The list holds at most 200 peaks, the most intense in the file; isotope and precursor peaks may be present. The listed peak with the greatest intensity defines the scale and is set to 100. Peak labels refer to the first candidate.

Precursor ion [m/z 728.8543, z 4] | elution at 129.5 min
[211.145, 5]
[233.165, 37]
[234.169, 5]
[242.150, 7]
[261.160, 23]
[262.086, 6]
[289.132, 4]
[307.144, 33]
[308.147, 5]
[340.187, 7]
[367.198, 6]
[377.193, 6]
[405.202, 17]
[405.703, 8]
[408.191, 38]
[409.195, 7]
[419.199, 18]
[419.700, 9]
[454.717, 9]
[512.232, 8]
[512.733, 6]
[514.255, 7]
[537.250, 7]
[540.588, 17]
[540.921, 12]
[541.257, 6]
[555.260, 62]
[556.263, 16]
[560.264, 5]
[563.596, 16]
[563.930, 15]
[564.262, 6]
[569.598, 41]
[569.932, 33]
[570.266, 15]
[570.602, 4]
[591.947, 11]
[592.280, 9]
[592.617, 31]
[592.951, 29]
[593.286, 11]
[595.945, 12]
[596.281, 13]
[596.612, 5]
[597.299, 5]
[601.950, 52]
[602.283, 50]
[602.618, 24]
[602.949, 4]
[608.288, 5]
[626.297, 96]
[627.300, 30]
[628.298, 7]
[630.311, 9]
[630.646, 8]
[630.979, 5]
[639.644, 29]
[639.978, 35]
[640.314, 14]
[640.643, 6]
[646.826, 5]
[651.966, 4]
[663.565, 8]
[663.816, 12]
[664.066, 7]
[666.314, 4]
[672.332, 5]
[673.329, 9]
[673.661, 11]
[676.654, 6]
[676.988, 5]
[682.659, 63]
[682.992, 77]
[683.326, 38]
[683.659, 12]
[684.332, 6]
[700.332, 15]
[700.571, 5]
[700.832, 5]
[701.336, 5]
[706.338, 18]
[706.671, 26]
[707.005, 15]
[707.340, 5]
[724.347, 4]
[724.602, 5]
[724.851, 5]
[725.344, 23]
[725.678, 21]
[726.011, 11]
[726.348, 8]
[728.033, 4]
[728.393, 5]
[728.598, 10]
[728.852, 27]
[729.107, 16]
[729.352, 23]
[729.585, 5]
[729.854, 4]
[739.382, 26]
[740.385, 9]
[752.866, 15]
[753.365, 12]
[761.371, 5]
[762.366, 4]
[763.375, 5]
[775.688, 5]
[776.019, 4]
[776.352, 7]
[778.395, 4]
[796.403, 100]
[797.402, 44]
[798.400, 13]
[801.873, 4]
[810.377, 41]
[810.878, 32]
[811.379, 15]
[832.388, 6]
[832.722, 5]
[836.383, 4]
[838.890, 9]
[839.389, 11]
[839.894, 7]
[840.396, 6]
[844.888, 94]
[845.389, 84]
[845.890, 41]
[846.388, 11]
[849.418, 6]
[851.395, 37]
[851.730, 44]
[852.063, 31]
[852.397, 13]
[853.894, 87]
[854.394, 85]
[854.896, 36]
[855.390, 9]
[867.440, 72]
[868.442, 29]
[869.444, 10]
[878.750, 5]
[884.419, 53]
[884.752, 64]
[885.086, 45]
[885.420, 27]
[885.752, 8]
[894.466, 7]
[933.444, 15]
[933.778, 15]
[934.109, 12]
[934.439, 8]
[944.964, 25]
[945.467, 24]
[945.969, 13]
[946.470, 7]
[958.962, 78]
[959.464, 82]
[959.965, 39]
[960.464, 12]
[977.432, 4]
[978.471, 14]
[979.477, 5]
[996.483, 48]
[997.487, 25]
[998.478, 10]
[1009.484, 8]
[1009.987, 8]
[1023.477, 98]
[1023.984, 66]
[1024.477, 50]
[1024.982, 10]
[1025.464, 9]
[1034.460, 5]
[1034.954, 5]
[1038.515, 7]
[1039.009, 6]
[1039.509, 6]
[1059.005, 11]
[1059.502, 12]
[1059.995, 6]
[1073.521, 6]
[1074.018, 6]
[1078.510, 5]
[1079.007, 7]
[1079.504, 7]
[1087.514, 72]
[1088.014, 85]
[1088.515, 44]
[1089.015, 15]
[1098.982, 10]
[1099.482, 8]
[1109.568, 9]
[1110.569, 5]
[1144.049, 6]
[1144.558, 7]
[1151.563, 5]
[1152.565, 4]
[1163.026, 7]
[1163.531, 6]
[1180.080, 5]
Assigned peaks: 211.145 [int(PL)] | 242.150 [int(AGL)] | 262.086 [int(TC[+57.0215])] | 289.132 [y(2)-H2O] | 307.144 [y(2)] | 308.147 [y(2) M+1] | 340.187 [int(PLE)] | 377.193 [b(3)] | 408.191 [y(3)] | 409.195 [y(3) M+1] | 419.199 [b(6)++] | 419.700 [b(6)++ M+1] | 454.717 [b(7)++] | 512.232 [b(8)++] | 512.733 [b(8)++ M+1] | 514.255 [b(4)] | 537.250 [y(4)-H2O] | 540.588 [b(13)+++] | 540.921 [b(13)+++ M+1] | 541.257 [b(13)+++ M+2] | 555.260 [y(4)] | 556.263 [y(4) M+1] | 560.264 [b(9)-NH3++] | 569.598 [b(14)+++] | 569.932 [b(14)+++ M+1] | 570.266 [b(14)+++ M+2] | 570.602 [b(14)+++ M+3] | 601.950 [b(15)+++] | 602.283 [b(15)+++ M+1] | 602.618 [b(15)+++ M+2] | 602.949 [b(15)+++ M+3] | 608.288 [y(5)-H2O] | 626.297 [y(5)] | 627.300 [y(5) M+1] | 628.298 [y(5) M+2] | 639.644 [b(16)+++] | 639.978 [b(16)+++ M+1] | 640.314 [b(16)+++ M+2] | 640.643 [b(16)+++ M+3] | 646.826 [b(10)++] | 672.332 [a(5)] | 682.659 [b(17)+++] | 682.992 [b(17)+++ M+1] | 683.326 [b(17)+++ M+2] | 683.659 [b(17)+++ M+3] | 700.332 [b(5)] | 701.336 [b(5) M+1] | 706.338 [b(18)+++] | 706.671 [b(18)+++ M+1] | 707.005 [b(18)+++ M+2] | 707.340 [b(18)+++ M+3] | 724.347 [precursor-H2O++++] | 724.602 [precursor-NH3++++] | 724.851 [precursor-NH3++++ M+1] | 725.344 [b(19)+++] | 725.678 [b(19)+++ M+1] | 726.011 [b(19)+++ M+2] | 726.348 [b(19)+++ M+3] | 728.852 [precursor++++] | 729.107 [precursor++++ M+1] | 729.352 [precursor++++ M+2] | 739.382 [y(6)] | 740.385 [y(6) M+1] | 752.866 [b(12)++] | 753.365 [b(12)++ M+1] | 778.395 [y(7)-H2O] | 796.403 [y(7)] | 797.402 [y(7) M+1] | 798.400 [y(7) M+2] | 810.377 [b(13)++] | 810.878 [b(13)++ M+1] | 811.379 [b(13)++ M+2] | 844.888 [b(14)-H2O++] | 845.389 [b(14)-H2O++ M+1] | 845.890 [b(14)-H2O++ M+2] | 846.388 [b(14)-H2O++ M+3] | 853.894 [b(14)++] | 854.394 [b(14)++ M+1] | 854.896 [b(14)++ M+2] | 855.390 [b(14)++ M+3] | 867.440 [y(8)] | 868.442 [y(8) M+1] | 869.444 [y(8) M+2] | 958.962 [b(16)++] | 959.464 [b(16)++ M+1] | 959.965 [b(16)++ M+2] | 960.464 [b(16)++ M+3] | 978.471 [y(9)-H2O] | 979.477 [y(9)-H2O M+1] | 996.483 [y(9)] | 997.487 [y(9) M+1] | 1023.477 [b(17)++] | 1023.984 [b(17)++ M+1] | 1038.515 [y(19)++] | 1039.009 [y(19)++ M+1] | 1039.509 [y(19)++ M+2] | 1059.005 [b(18)++] | 1059.502 [b(18)++ M+1] | 1059.995 [b(18)++ M+2] | 1078.510 [b(19)-H2O++] | 1079.007 [b(19)-H2O++ M+1] | 1079.504 [b(19)-H2O++ M+2] | 1087.514 [b(19)++] | 1088.014 [b(19)++ M+1] | 1088.515 [b(19)++ M+2] | 1089.015 [b(19)++ M+3] | 1109.568 [y(10)] | 1110.569 [y(10) M+1] | 1144.049 [b(20)++] | 1144.558 [b(20)++ M+1]
Potential peptides:
- GYRHWHADLRPDDSPLEAGLAFTC[+57.0215]K (99%)
Order taken from the database: G1-R3, L9-R10, P11-D12, C24-K25

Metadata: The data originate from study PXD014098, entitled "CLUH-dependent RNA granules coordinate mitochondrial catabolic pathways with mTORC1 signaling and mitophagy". The sample derives from Mus musculus. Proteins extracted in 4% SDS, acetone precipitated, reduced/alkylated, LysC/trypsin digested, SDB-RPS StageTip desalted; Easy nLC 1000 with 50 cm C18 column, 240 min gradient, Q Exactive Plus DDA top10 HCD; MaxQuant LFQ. Conditions of this sample: material: primary hepatocytes; genotype: liver-specific Cluh knockout. Enzyme: trypsin. For these spectra the fragmentation method was HCD.